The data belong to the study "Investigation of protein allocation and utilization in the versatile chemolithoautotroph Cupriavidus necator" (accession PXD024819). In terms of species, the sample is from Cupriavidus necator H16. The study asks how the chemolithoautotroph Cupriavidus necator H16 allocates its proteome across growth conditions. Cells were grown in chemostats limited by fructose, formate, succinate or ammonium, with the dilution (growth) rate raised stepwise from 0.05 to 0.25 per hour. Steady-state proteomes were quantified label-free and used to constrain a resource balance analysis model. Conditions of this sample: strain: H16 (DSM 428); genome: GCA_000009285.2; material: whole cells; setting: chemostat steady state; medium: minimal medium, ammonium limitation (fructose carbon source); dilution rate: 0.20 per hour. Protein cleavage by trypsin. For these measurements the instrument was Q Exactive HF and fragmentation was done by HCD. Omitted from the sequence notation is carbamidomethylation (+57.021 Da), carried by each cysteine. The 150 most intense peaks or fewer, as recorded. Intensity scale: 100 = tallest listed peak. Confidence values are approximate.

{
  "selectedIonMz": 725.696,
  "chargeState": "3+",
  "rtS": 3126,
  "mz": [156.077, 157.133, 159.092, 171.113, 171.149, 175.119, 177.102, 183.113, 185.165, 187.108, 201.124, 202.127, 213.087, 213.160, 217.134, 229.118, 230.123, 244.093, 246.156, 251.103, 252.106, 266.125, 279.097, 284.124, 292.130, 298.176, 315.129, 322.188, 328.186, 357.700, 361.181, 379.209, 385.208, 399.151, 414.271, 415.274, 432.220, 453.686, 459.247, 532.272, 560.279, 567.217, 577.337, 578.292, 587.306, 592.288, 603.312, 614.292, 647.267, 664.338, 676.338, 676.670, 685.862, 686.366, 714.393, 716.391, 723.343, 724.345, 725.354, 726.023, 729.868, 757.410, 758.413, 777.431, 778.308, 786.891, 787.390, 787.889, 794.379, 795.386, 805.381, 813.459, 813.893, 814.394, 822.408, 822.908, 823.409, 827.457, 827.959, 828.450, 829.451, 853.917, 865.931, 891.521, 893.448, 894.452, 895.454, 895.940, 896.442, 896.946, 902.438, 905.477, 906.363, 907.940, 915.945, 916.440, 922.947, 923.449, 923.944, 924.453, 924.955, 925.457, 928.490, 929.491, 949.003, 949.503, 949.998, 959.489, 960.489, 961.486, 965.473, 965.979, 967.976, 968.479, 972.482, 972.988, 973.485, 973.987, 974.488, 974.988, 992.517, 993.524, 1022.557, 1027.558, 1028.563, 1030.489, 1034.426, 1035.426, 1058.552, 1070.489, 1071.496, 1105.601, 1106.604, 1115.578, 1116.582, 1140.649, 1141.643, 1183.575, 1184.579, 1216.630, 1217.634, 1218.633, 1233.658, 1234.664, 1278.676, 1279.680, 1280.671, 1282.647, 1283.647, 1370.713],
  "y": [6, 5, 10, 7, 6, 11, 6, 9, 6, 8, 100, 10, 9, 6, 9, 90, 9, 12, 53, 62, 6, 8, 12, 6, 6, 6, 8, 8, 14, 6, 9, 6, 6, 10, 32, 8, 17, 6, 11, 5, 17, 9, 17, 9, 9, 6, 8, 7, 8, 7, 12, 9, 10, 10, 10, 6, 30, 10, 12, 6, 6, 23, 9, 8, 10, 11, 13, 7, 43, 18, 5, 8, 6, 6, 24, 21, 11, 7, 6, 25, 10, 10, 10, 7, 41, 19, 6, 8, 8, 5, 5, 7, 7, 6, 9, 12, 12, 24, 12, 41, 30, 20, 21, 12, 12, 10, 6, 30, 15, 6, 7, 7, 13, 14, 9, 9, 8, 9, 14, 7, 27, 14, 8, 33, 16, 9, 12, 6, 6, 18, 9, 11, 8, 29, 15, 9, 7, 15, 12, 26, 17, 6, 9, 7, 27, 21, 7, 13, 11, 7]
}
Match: DLVGFANNQTGVMAGLQHRF - near certain, 99%
Modified residues: none
Formula: C95H147N29O28S
Monoisotopic mass: 2174.0691 Da
Explained intensity: 37%
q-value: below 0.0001
Precursor neutral mass: 2174.066 Da
Fragment assignments: 322.188 [y2]; 459.247 [y3]; 587.306 [y4]; 757.410 [y6]; 379.209 [y6^2]; 828.450 [y7]; 959.489 [y8]; 1058.552 [y9]; 1115.578 [y10]; 1216.630 [y11]; 729.868 [y13^2]; 786.891 [y14^2]; 822.408 [y15^2]; 895.940 [y16^2]; 924.453 [y17^2]; 229.118 [b2]; 328.186 [b3]; 385.208 [b4]; 532.272 [b5]; 603.312 [b6]; 664.338 [y12-17^2]; 813.893 [y15-17^2]; 915.945 [y17-17^2]; 965.473 [y18-17^2]; 201.124 [a2]; 202.127 [a2 13C]; 230.123 [b2 13C]; 758.413 [y6 13C]; 787.390 [y14^2 13C]; 787.889 [y14^2 13C2]; 814.394 [y15-17^2 13C]; 822.908 [y15^2 13C]; 823.409 [y15^2 13C2]; 829.451 [y7 13C]; 896.442 [y16^2 13C]; 896.946 [y16^2 13C2]; 916.440 [y17-17^2 13C]; 924.955 [y17^2 13C]; 925.457 [y17^2 13C2]; 960.489 [y8 13C]; 961.486 [y8 13C2]; 965.979 [y18-17^2 13C]; 1116.582 [y10 13C]; 1217.634 [y11 13C]; 1218.633 [y11 13C2]